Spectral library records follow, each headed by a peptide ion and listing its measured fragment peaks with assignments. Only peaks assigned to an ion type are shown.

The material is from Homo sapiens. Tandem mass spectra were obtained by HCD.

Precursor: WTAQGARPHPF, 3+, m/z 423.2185
MZ 235.119 INT 4 <PH internal>
MZ 263.139 INT 100 <y2>
MZ 417.541 INT 8 <parent-NH3 3+>
MZ 455.237 INT 12 <y8 2+>
MZ 490.756 INT 18 <y9 2+>
MZ 494.740 INT 11 <b9-NH3 2+>
MZ 532.275 INT 3 <y10-H2O 2+>
MZ 541.280 INT 30 <y10 2+>
MZ 543.265 INT 6 <b10-NH3 2+>
MZ 754.364 INT 4 <b7-NH3>
MZ 781.409 INT 23 <y7>
MZ 909.469 INT 9 <y8>
Confidence: 99%

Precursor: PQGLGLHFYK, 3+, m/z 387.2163
MZ 186.087 INT 12 <QG internal>
MZ 198.124 INT 18 <a2>
MZ 226.118 INT 45 <b2>
MZ 251.149 INT 12 <LH internal>
MZ 283.142 INT 47 <b3>
MZ 285.135 INT 55 <HF internal>
MZ 297.655 INT 49 <y4 2+>
MZ 308.172 INT 32 <GLH internal>
MZ 310.176 INT 50 <y2>
MZ 343.683 INT 17 <b7-NH3 2+>
MZ 352.198 INT 58 <b7 2+>
MZ 354.198 INT 11 <y5 2+>
MZ 381.538 INT 33 <parent-NH3 3+>
MZ 382.709 INT 39 <y6 2+>
MZ 425.732 INT 22 <b8 2+>
MZ 436.220 INT 15 <b5-NH3>
MZ 439.255 INT 28 <y7 2+>
MZ 453.252 INT 22 <b5>
MZ 457.244 INT 81 <y3>
MZ 467.761 INT 26 <y8 2+>
MZ 523.280 INT 100 <y9-NH3 2+>
MZ 549.306 INT 21 <b6-NH3>
MZ 566.330 INT 35 <b6>
MZ 594.303 INT 61 <y4>
MZ 703.382 INT 21 <b7>
MZ 707.390 INT 18 <y5>
MZ 764.407 INT 90 <y6>
MZ 934.506 INT 17 <y8>
Confidence: 99%

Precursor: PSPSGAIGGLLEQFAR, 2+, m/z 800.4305
MZ 120.081 INT 5 <imm F>
MZ 157.097 INT 8 <a2>
MZ 167.082 INT 4 <b2-H2O>
MZ 175.120 INT 5 <y1>
MZ 185.093 INT 11 <b2>
MZ 224.104 INT 10 <PSG-H2O internal>
MZ 242.114 INT 14 <PSG internal>
MZ 246.157 INT 3 <y2>
MZ 313.152 INT 31 <PSGA internal>
MZ 426.234 INT 10 <PSGAI internal>
MZ 479.227 INT 5 <b6-H2O>
MZ 497.238 INT 8 <b6>
MZ 521.285 INT 12 <y4>
MZ 592.313 INT 3 <b7-H2O>
MZ 610.322 INT 3 <b7>
MZ 650.327 INT 14 <y5>
MZ 699.386 INT 3 <y14-H2O 2+>
MZ 708.388 INT 23 <y14 2+>
MZ 763.414 INT 16 <y6>
MZ 876.498 INT 4 <y7>
MZ 933.514 INT 25 <y8>
MZ 990.541 INT 100 <y9>
MZ 1103.621 INT 36 <y10>
MZ 1231.694 INT 15 <y12>
MZ 1318.721 INT 13 <y13>
MZ 1415.766 INT 3 <y14>
MZ 1416.774 INT 4 <y14 iso1>
Confidence: 99%